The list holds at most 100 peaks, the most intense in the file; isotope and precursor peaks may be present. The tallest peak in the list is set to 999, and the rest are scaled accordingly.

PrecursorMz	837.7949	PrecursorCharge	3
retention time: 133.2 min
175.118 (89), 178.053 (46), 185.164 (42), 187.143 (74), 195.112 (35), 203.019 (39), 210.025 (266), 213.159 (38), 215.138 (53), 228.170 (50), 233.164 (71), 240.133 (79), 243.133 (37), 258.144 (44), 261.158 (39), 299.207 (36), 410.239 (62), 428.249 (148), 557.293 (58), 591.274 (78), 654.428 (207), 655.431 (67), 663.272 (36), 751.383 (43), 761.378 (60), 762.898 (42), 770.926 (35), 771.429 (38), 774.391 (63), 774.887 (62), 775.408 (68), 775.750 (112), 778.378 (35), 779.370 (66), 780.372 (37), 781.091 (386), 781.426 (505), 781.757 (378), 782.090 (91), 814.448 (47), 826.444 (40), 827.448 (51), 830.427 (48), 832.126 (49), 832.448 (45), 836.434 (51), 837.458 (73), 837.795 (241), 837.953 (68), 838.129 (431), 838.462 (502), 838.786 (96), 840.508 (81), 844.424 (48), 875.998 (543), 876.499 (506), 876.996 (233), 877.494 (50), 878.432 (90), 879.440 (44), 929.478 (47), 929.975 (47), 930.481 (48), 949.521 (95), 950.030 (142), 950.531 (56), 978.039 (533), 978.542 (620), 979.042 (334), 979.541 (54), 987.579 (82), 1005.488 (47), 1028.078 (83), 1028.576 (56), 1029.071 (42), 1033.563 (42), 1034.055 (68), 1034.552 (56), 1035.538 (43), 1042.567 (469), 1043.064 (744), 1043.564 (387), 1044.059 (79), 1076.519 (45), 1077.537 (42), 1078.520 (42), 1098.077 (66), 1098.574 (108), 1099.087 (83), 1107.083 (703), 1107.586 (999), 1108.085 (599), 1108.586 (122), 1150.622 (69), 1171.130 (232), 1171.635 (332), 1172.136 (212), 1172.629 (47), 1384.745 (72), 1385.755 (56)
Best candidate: AVKEEGFPIRPHYFWPLLVGR
Chance of being right: 99%
Chemical formula: C122H179N31O27 | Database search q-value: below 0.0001 | Taxon: Homo sapiens | Residues the ladder does not order: A1-V2, P8-I9, P11-Y13, P16-G20
Annotated peaks: y1 +R at 175.118; y6 at 654.428; y7 +W at 840.508; y8 +F at 987.579; y11 +PHY at 1384.745; y12++ +R at 770.926; y14++ +PI at 875.998; y15++ +F at 949.521; y16++ +G at 978.039; y17++ +E at 1042.567; y18++ +E at 1107.083; y19++ +K at 1171.130; y19+++ at 781.091; b3 +AVK at 299.207; b4 +E at 428.249; b5 +E at 557.293; b7 +GF at 761.378; b13++ at 762.898; b15++ +FW at 929.478; y17-H2O++ at 1033.563; y17-NH3++ at 1034.055; y18-H2O++ at 1098.077; y18-NH3++ at 1098.574; b4-H2O at 410.239; parent+++ at 837.795; internal-LV-CO at 185.164; internal-LV at 213.159; internal-VK at 228.170; internal-KE-H2O at 240.133; internal-KE at 258.144; y6 13C at 655.431; y12++ 13C at 771.429; y19+++ 13C at 781.426; y19+++ 13C2 at 781.757; y19+++ 13C3 at 782.090; parent+++ 13C at 838.129; parent+++ 13C2 at 838.462; y14++ 13C at 876.499; y14++ 13C2 at 876.996; y14++ 13C3 at 877.494; b15++ 13C at 929.975; b15++ 13C2 at 930.481; y15++ 13C at 950.030; y15++ 13C2 at 950.531; y16++ 13C at 978.542; y16++ 13C2 at 979.042; y16++ 13C3 at 979.541; y17-NH3++ 13C at 1034.552; y17++ 13C at 1043.064; y17++ 13C2 at 1043.564; y17++ 13C3 at 1044.059; y18++ 13C at 1107.586; y18++ 13C2 at 1108.085; y18++ 13C3 at 1108.586; y19++ 13C at 1171.635; y19++ 13C2 at 1172.136; y19++ 13C3 at 1172.629; y11 13C at 1385.755

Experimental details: Species in the dataset: Homo sapiens and Mus musculus. Digestion of the proteins employed trypsin. The instrument used was Q Exactive.